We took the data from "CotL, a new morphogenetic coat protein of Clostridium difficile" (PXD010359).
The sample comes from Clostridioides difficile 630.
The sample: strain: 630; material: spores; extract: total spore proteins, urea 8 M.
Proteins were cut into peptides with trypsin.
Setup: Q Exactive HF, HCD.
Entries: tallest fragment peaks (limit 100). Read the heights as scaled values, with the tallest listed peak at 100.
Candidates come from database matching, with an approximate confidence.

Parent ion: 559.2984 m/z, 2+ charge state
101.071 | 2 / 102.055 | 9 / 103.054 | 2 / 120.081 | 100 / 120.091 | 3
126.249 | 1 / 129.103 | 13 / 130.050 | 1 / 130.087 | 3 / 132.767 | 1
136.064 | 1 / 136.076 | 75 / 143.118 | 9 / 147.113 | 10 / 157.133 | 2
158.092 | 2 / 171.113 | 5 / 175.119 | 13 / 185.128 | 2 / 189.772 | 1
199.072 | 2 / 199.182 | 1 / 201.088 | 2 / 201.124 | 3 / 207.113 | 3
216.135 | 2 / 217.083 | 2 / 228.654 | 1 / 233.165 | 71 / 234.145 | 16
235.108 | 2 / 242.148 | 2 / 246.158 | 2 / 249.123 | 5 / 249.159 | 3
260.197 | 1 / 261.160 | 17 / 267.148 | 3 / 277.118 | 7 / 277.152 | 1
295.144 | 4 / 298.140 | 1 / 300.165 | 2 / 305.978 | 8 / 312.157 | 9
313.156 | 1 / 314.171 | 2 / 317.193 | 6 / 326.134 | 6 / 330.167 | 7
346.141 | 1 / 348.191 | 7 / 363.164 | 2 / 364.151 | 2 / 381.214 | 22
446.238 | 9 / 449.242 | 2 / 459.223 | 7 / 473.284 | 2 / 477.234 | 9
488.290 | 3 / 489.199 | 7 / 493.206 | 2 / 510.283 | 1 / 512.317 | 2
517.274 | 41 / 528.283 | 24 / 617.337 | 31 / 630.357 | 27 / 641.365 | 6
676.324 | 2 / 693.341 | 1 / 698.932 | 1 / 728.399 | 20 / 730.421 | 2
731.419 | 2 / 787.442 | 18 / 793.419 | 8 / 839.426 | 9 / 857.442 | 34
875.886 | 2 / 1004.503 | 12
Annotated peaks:
ion	m/z
immonium E	102.055
immonium F	120.081
y1-H2O	129.103
y1-NH3	130.087
y1	147.113
int. ES-H2O	199.072
int. SI	201.124
int. FS-CO	207.113
y2-H2O	216.135
int. ES	217.083
a2	233.165
y2	234.145
int. FS	235.108
int. FE-CO	249.123
b2	261.160
int. FF-CO	267.148
int. FE	277.118
int. FF	295.144
int. ESI-H2O	312.157
int. ESI	330.167
int. FES-H2O	346.141
int. SIF	348.191
int. FES	364.151
y3	381.214
a4	449.242
b4-H2O	459.223
b4	477.234
y4	528.283
y5	641.365
y6	728.399
y7-H2O	839.426
y7	857.442
y8	1004.503
Possible peptides:
* LFESIFFSK (99%)
Mods: none
Calculated mass: 1116.5855 Da
Precursor mass error: -3.0 ppm
Bond coverage: 8 of 8
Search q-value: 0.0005
Taxon: Clostridioides difficile